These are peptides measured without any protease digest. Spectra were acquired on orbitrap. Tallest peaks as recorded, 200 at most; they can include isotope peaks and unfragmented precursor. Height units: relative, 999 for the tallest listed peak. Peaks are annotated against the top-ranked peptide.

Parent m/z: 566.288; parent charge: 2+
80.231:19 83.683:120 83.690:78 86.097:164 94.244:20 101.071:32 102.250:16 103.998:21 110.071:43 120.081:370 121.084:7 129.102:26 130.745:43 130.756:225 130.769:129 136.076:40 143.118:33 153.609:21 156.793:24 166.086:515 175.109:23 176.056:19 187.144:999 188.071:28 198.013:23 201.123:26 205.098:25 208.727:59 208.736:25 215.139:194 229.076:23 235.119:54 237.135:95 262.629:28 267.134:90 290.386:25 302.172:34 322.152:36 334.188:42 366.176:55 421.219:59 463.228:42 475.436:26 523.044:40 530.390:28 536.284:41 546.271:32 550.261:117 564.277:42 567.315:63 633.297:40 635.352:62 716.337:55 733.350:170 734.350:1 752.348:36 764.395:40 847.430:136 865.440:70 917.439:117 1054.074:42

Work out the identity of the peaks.
166.086 y1 | 267.134 y2 | 733.350 y6 | 917.439 y8 | 215.139 b2 | 302.172 b3 | 536.284 b5 | 635.352 b6 | 764.395 b7 | 865.440 b8 | 847.430 b8-18 | 187.144 a2 | 201.123 internal LS | 235.119 internal PH | 237.135 internal HV | 322.152 internal SPH | 334.188 internal PHV | 366.176 internal HVE | 421.219 internal SPHV | 463.228 internal PHVE | 564.277 internal PHVET | 86.097 immonium L/I | 110.071 immonium H | 120.081 immonium F | 121.084 immonium F 13C | 734.350 y6 13C

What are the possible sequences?
* TLSPHVETTF 99%

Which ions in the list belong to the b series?
b2, b3, b5, b6, b7 and b8.

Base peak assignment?
The peak at m/z 187.144 is the ion a2, which here means the first 2 residues (TL), charge 1+, minus CO.

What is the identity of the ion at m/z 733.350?
Ion: y6. m/z: 733.350. Corresponds to the last 6 residues (HVETTF), charge 1+.

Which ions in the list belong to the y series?
y1, y2, y6 and y8.